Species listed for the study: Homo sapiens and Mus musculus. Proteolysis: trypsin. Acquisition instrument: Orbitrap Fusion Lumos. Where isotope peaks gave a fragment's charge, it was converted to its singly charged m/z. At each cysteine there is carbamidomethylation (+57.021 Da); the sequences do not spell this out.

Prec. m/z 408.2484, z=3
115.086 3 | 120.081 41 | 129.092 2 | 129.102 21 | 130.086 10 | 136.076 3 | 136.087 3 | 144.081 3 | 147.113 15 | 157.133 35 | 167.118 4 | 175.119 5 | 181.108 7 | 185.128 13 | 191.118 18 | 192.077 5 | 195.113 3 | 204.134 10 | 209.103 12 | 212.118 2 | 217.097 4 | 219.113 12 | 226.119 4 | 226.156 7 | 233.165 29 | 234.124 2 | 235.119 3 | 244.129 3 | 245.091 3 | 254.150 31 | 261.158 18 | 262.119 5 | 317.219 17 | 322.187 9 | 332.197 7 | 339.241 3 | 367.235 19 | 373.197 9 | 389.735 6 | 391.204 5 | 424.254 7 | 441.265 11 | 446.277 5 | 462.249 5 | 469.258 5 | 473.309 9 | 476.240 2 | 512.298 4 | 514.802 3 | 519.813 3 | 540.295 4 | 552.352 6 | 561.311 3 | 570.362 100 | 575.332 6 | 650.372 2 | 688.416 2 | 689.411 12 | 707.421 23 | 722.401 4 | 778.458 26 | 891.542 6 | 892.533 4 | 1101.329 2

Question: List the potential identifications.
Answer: LAFIAHPK[Formyl]LGK (prob. 90%)

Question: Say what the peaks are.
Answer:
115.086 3 [unassigned] | 120.081 41 [imm F] | 129.092 2 [unassigned] | 129.102 21 [y1-H2O] | 130.086 10 [y1-NH3] | 136.076 3 [unassigned] | 136.087 3 [unassigned] | 144.081 3 [unassigned] | 147.113 15 [y1] | 157.133 35 [a2] | 167.118 4 [b2-H2O] | 175.119 5 [unassigned] | 181.108 7 [internal AH-CO] | 185.128 13 [b2] | 191.118 18 [internal AF-CO] | 192.077 5 [unassigned] | 195.113 3 [unassigned] | 204.134 10 [y2] | 209.103 12 [internal AH] | 212.118 2 [unassigned] | 217.097 4 [unassigned] | 219.113 12 [internal AF] | 226.119 4 [unassigned] | 226.156 7 [internal PK[Formyl]-CO] | 233.165 29 [internal FI-CO] | 234.124 2 [unassigned] | 235.119 3 [internal HP] | 244.129 3 [unassigned] | 245.091 3 [unassigned] | 254.150 31 [internal PK[Formyl]] | 261.158 18 [internal FI] | 262.119 5 [unassigned] | 317.219 17 [y3] | 322.187 9 [internal IAH] | 332.197 7 [b3] | 339.241 3 [unassigned] | 367.235 19 [internal PK[Formyl]L] | 373.197 9 [unassigned] | 389.735 6 [y7 2+] | 391.204 5 [unassigned] | 424.254 7 [internal PK[Formyl]LG] | 441.265 11 [unassigned] | 446.277 5 [y8 2+] | 462.249 5 [internal AHPK[Formyl]] | 469.258 5 [internal FIAH] | 473.309 9 [y4] | 476.240 2 [unassigned] | 512.298 4 [unassigned] | 514.802 3 [unassigned] | 519.813 3 [y9 2+] | 540.295 4 [unassigned] | 552.352 6 [unassigned] | 561.311 3 [unassigned] | 570.362 100 [y5] | 575.332 6 [unassigned] | 650.372 2 [unassigned] | 688.416 2 [unassigned] | 689.411 12 [unassigned] | 707.421 23 [y6] | 722.401 4 [unassigned] | 778.458 26 [y7] | 891.542 6 [y8] | 892.533 4 [unassigned] | 1101.329 2 [unassigned]

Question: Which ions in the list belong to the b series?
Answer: b2 and b3.

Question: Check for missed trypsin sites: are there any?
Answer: No missed cleavages.

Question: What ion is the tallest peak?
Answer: m/z 570.362 corresponds to y5, i.e. the last 5 residues (PKLGK), charge 1+.